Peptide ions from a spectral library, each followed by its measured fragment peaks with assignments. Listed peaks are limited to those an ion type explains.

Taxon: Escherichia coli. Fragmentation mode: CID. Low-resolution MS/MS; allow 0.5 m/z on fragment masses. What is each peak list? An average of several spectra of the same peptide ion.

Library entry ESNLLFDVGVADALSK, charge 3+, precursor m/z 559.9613
604.30;100 y6
760.40;81 y8
533.20;54 y5
819.40;52 b7
722.80;42 b14++
488.40;38 b9++
975.50;37 b9
859.50;34 y9
704.40;30 b6
761.40;25 y8 13C
703.50;24 y7
666.50;19 b13++
605.30;18 y6 13C
459.80;15 b8++
430.50;14 y9++
705.50;11 b6 13C
380.80;10 y8++
573.50;9 b11++
820.50;9 b7 13C
Confidence in the match: almost certain, 99%

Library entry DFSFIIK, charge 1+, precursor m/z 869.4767
610.10;100 b5
754.30;95 y6
479.00;70 b4-H2O
332.10;40 b3-H2O
592.10;35 b5-H2O
497.10;29 b4
582.20;23 a5
723.40;23 b6
755.30;22 y6 13C
705.20;21 b6-H2O
611.10;17 b5 13C
607.40;15 y5
373.30;13 y3
520.30;9 y4
593.10;8 b5-H2O 13C
608.30;7 y5 13C
498.10;5 b4 13C
374.20;3 y3 13C
Confidence in the match: almost certain, 99%

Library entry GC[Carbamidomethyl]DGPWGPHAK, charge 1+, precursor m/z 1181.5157
849.50;100 y8
1035.50;71 b10
964.40;31 b9
1036.40;23 b10 13C
946.50;12 y9-H2O or b9-H2O
509.40;12 y5
792.40;11 y7
1007.60;10 a10
1017.50;9 b10-H2O
965.50;8 b9 13C
452.40;8 y4
1124.60;5 y10
1018.40;2 b10-H2O 13C
Confidence in the match: almost certain, 99%

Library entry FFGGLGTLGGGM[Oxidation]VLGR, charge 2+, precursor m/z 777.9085
1033.60;100 y11
875.50;72 y9
705.40;50 y7
662.40;37 b7-H2O
976.50;37 y10
1034.50;32 y11 13C
876.50;24 y9 13C
622.00;23 y14-H2O++
631.00;21 y14++
832.40;19 b9-H2O
494.30;18 a5
648.30;17 y6
522.30;14 b5
1015.60;14 y11-H2O
1323.70;12 b14
1324.60;12 b14 13C
889.50;11 b10-H2O
977.50;11 y10 13C
1146.60;11 y12
1305.60;10 b14-H2O
706.50;9 y7 13C
444.40;9 y4
680.40;9 b7
833.60;8 b9-H2O 13C
551.30;8 a6
663.30;8 b7-H2O 13C
591.30;7 y5
561.30;7 b6-H2O
1306.50;7 b14-H2O 13C
652.40;6 a7
1147.50;5 y12 13C
1210.60;5 b13
1203.60;5 y13
793.50;5 b8
579.40;5 b6
267.20;5 a2
232.20;5 y2
1093.50;4 b12-H2O
Confidence in the match: almost certain, 99%